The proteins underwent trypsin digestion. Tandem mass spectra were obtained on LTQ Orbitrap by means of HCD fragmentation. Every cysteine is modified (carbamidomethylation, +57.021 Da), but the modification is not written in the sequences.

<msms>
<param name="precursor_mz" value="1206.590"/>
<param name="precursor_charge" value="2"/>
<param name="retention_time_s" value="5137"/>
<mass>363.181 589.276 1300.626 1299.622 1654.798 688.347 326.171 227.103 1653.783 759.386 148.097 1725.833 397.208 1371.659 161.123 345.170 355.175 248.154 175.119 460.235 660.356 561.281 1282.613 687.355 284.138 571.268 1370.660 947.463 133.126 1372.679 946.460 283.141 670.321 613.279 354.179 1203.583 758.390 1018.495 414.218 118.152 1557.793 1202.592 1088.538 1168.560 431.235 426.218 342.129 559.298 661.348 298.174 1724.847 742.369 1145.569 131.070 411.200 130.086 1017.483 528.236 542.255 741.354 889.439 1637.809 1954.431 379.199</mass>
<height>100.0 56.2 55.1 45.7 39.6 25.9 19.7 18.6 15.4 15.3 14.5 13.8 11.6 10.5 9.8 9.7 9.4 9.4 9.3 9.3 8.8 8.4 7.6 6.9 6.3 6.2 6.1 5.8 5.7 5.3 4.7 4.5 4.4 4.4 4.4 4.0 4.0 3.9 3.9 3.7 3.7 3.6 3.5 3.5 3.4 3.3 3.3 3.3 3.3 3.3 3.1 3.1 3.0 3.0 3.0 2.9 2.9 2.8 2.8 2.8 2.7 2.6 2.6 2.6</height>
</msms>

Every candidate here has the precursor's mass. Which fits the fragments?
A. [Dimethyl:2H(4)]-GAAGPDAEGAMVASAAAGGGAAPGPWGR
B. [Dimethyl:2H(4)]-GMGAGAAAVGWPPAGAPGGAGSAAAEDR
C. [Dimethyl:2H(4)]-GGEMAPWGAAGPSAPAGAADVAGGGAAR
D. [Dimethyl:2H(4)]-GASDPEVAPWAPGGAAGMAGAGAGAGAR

Select D ([Dimethyl:2H(4)]-GASDPEVAPWAPGGAAGMAGAGAGAGAR). For the b and y ions, the match counts are 4 for A, 1 for B, 4 for C and 24 for D.

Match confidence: probable
Fragment assignments:
mz,ion
133.126,a_2
161.123,b_2
175.119,y_1
227.103,int(PE)
248.154,b_3
283.141,int(APGG)
284.138,int(PW)
326.171,int(PEV)
342.129,int(DPE)
345.170,b_4-H2O
354.179,int(PGGAA)
355.175,int(APW)
363.181,b_4
397.208,int(PEVA)
411.200,int(PGGAAG)
426.218,int(APWA)
431.235,y_5
460.235,b_5
559.298,y_7
561.281,a_6
571.268,b_6-H2O
589.276,b_6
660.356,a_7
670.321,b_7-H2O
687.355,y_9
688.347,b_7
741.354,y_10-NH3
758.390,y_10
759.386,b_8
889.439,y_11
946.460,y_12
1017.483,y_13
1088.538,y_14
1145.569,y_15
1202.592,y_16
1282.613,y_17-NH3
1299.622,y_17
1300.626,y_17 isotope
1370.660,y_18
1653.783,y_20
1654.798,b_18
1724.847,y_21
1725.833,b_19